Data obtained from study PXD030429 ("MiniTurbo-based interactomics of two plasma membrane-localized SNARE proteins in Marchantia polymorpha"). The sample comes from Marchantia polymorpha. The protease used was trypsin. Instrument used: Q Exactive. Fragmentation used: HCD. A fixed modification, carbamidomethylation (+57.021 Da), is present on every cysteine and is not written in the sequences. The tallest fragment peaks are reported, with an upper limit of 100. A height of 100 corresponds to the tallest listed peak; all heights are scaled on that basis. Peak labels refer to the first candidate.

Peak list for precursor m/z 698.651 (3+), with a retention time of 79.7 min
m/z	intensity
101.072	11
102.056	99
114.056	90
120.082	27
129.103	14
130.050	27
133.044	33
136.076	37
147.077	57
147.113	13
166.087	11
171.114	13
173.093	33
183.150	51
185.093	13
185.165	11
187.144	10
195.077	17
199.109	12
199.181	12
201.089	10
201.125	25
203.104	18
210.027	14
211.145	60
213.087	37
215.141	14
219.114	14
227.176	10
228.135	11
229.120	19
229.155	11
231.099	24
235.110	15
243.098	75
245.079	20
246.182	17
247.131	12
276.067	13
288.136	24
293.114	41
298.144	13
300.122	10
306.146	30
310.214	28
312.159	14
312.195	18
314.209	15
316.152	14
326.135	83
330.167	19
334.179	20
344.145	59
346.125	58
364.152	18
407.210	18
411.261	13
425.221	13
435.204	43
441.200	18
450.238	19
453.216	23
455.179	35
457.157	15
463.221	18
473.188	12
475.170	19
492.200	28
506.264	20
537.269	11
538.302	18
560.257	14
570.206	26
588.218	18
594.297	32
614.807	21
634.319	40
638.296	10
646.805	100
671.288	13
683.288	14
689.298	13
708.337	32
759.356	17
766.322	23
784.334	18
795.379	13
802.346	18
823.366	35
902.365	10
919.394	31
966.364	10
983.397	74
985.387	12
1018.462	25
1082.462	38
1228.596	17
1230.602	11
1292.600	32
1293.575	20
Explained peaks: 102.056 [E immonium] | 114.056 [b1] | 129.103 [y1-H2O] | 133.044 [C(cam) immonium] | 147.113 [y1] | 229.155 [y2-NH3] | 243.098 [b2] | 246.182 [y2] | 310.214 [internal-PLV] | 312.159 [internal-DIT-H2O] | 312.195 [internal-ITP] | 316.152 [a3] | 326.135 [b3-H2O] | 330.167 [internal-DIT] | 344.145 [b3] | 346.125 [internal-TED] | 411.261 [internal-TPLV] | 450.238 [y4] | 455.179 [b4-H2O] | 473.188 [b4] | 475.170 [internal-ETED] | 492.200 [y9^2+] | 537.269 [y5] | 570.206 [b5-H2O] | 588.218 [b5] | 594.297 [y6] | 614.807 [y12-CH4SO^2+] | 638.296 [y12-NH3^2+] | 646.805 [y12^2+] | 683.288 [b6-H2O] | 708.337 [y7] | 784.334 [b7-H2O] | 802.346 [b7] | 823.366 [y8] | 919.394 [y9-CH4SO] | 966.364 [y9-NH3] | 983.397 [y9] | 1018.462 [y10-CH4SO] | 1082.462 [y10] | 1228.596 [y12-CH4SO] | 1292.600 [y12]
Possible identities: {"(+42.01)-AETEDITPLVCDNGSGM(+15.99)VK": "99%"}
Modifications: acetylation on the N-terminus and oxidation on M17 | Chemical formula: C85H140N22O35S2 | Calculated mass: 2092.9293 Da | Explained intensity: 53% | Bonds covered: 15 of 18 | Order not fixed by the main ion series: I6-T7, P8-L9, G16-M17